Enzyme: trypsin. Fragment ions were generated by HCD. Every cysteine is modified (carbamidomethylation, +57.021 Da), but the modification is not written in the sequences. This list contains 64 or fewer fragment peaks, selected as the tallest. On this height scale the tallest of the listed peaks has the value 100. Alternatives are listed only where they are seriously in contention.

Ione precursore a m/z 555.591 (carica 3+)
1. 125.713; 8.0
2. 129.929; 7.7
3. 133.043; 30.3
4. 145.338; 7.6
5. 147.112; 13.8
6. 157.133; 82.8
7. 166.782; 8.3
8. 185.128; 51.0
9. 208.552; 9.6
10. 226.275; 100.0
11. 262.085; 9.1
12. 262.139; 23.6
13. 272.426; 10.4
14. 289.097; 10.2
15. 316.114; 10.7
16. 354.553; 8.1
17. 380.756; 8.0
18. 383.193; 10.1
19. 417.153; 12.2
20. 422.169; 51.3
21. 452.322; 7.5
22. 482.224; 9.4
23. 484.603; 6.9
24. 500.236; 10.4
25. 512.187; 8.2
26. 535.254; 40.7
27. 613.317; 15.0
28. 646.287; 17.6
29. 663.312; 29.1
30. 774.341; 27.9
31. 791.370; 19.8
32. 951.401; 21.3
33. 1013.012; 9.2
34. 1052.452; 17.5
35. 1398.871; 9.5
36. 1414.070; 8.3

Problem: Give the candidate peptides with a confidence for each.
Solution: ALEEGLTCQQICDK (very strong)

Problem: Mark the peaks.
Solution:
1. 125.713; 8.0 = none
2. 129.929; 7.7 = none
3. 133.043; 30.3 = immonium C(cam)
4. 145.338; 7.6 = none
5. 147.112; 13.8 = y1
6. 157.133; 82.8 = a2
7. 166.782; 8.3 = none
8. 185.128; 51.0 = b2
9. 208.552; 9.6 = none
10. 226.275; 100.0 = none
11. 262.085; 9.1 = TC internal
12. 262.139; 23.6 = y2
13. 272.426; 10.4 = none
14. 289.097; 10.2 = CQ internal
15. 316.114; 10.7 = EEG internal
16. 354.553; 8.1 = none
17. 380.756; 8.0 = none
18. 383.193; 10.1 = none
19. 417.153; 12.2 = CQQ internal
20. 422.169; 51.3 = y3
21. 452.322; 7.5 = none
22. 482.224; 9.4 = b5-H2O
23. 484.603; 6.9 = none
24. 500.236; 10.4 = b5
25. 512.187; 8.2 = none
26. 535.254; 40.7 = y4
27. 613.317; 15.0 = b6
28. 646.287; 17.6 = y5-NH3
29. 663.312; 29.1 = y5
30. 774.341; 27.9 = y6-NH3
31. 791.370; 19.8 = y6
32. 951.401; 21.3 = y7
33. 1013.012; 9.2 = none
34. 1052.452; 17.5 = y8
35. 1398.871; 9.5 = none
36. 1414.070; 8.3 = none

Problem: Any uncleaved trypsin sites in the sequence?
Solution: None.

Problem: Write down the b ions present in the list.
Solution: b2, b5 and b6.

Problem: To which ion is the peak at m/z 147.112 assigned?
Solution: It is y1 at m/z 147.112: the last residue (K), charge 1+.

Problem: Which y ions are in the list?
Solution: y1, y2, y3, y4, y5, y6, y7 and y8.